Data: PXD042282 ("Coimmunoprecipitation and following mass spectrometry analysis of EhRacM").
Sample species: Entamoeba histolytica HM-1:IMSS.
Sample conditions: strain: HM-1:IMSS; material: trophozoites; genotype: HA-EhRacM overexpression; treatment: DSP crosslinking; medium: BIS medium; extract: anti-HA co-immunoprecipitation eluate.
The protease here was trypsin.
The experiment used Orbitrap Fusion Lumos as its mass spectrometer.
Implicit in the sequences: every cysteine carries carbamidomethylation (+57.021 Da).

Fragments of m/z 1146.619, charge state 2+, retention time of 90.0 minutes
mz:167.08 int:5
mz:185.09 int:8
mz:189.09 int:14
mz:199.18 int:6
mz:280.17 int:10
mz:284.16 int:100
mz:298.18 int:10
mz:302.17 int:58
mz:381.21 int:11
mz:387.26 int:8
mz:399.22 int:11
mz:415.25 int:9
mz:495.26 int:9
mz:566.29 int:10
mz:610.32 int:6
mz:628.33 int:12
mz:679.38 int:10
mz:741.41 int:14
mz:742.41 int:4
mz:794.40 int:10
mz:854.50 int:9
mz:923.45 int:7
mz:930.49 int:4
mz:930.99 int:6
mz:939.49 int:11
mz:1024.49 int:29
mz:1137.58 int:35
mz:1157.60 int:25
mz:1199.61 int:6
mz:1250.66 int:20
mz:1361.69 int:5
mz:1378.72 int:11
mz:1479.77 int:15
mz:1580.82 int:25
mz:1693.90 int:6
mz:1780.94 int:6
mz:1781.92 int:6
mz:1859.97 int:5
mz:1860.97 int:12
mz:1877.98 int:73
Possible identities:
#1 TSIIPSLTTQIITEDLANSFK, confident
Backbone bonds with an ion: 17 of 20
Protein's organism: Entamoeba histolytica
Precursor neutral mass: 2291.223 Da
Residues whose order the peaks leave open: T1-S2, S19-K21
Annotation:
167.08 → internal PS-18
185.09 → internal PS
189.09 → b2
280.17 → internal IPS-18
284.16 → b3-18
298.18 → internal IPS
302.17 → b3
381.21 → y3
387.26 → a4
399.22 → internal PSLT
415.25 → b4
495.26 → y4
566.29 → y5
628.33 → internal PSLTTQ
679.38 → y6
794.40 → y7
923.45 → y8
930.49 → y17-18^2
930.99 → y17-18^2 13C
939.49 → y17^2
1024.49 → y9
1137.58 → y10
1250.66 → y11
1361.69 → y12-17
1378.72 → y12
1479.77 → y13
1580.82 → y14
1693.90 → y15
1780.94 → y16
1859.97 → y17-18
1860.97 → y17-17
1877.98 → y17